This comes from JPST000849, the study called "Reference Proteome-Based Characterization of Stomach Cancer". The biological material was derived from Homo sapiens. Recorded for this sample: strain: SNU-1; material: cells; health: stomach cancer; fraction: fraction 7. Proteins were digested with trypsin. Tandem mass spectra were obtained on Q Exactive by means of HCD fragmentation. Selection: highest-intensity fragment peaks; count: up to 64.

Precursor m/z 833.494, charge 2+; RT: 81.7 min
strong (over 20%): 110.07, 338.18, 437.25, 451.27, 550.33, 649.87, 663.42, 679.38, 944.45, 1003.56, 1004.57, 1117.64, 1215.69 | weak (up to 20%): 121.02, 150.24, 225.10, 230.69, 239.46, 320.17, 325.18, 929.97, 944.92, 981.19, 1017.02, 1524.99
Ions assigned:
y6+: 679.38
y9+ +PVQ: 1003.56
b3+ +ISH: 338.18
b4+ +L: 451.27
b5+ +V: 550.33
b6+ +L: 663.42
b3-H2O+: 320.17
internal SH: 225.10
internal PVQ: 325.18
internal SHLV: 437.25
imm H: 110.07
Candidate sequences:
#1 ISHLVLPVQPENALK(+8.01) (90%)
Modifications: a heavy SILAC label on K15; Monoisotopic mass: 1664.9705 Da; Backbone bonds with an ion: 5 of 14; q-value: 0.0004; Protein match: Torsin-1A-interacting protein 1 (TOR1AIP1, Q5JTV8); Order not fixed by the main ion series: I1-H3, P7-Q9, P10-K15